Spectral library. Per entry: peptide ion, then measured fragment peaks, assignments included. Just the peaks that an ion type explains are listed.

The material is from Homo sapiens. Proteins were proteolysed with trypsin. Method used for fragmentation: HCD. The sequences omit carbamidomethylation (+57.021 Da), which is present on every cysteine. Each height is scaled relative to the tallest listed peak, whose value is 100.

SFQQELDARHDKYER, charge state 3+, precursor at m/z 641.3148
120.082 11 immonium F
175.120 12 y1
207.115 100 a2
235.109 14 b2
537.781 72 y8++
651.836 37 y10++
716.357 16 y11++
716.858 16 y11++ 13C
780.388 38 y12++
780.894 42 y12++ 13C
835.907 53 y13-NH3++
844.416 37 y13++
844.918 51 y13++ 13C
Estimated confidence: 0.99

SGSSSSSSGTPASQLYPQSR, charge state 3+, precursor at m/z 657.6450
136.077 16 immonium Y
141.104 5 int PA-CO
169.099 7 int PA
175.120 5 y1
214.084 4 b3-H2O
216.100 10 int SQ
226.121 4 int PQ
232.095 5 b3
238.121 5 int GTP-H2O
244.137 15 y4++
256.131 6 int GTP
262.153 4 y2
301.116 4 b4-H2O
325.669 4 y5++
384.193 8 int PASQ
390.212 4 y3
470.242 6 y4-NH3
487.267 100 y4
565.296 4 y10-NH3++
573.803 12 y10++
650.331 73 y5
763.416 38 y6
807.317 14 b10-H2O
825.325 10 b10
891.477 10 y7
978.513 11 y8
993.420 5 b12
1049.539 4 y9
1146.600 6 y10
1190.502 4 b14-H2O
1191.503 4 b14-H2O 13C
1208.512 6 b14
Estimated confidence: 0.99

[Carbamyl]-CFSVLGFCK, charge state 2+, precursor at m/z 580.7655
84.081 20 immonium K-NH3
86.097 47 immonium L/I
120.081 55 immonium F
129.102 38 y1-H2O
130.086 8 y1-NH3
133.043 100 immonium C(cam)
147.113 15 y1
176.049 75 a1
187.107 9 int SV
204.043 96 b1
280.110 17 int FC-CO
289.133 10 y2-H2O
290.115 4 y2-NH3
307.143 68 y2
308.106 14 int FC
351.111 11 b2
420.133 25 b3-H2O
454.210 15 y3
511.233 47 y4
519.206 4 b4-H2O
624.316 39 y5
723.381 8 y6
810.416 19 y7
957.477 12 y8
Estimated confidence: 0.99

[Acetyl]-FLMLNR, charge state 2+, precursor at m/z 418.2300
120.082 46 immonium F
158.095 4 y1-NH3
162.093 32 a1
175.121 25 y1
190.089 4 b1
217.139 36 int LM-CO
245.134 14 int LM
272.138 17 y2-NH3
289.164 19 y2
303.173 20 b2
385.225 7 y3-NH3
402.250 100 y3
516.265 12 y4-NH3
533.293 98 y4
646.377 41 y5
Estimated confidence: 0.90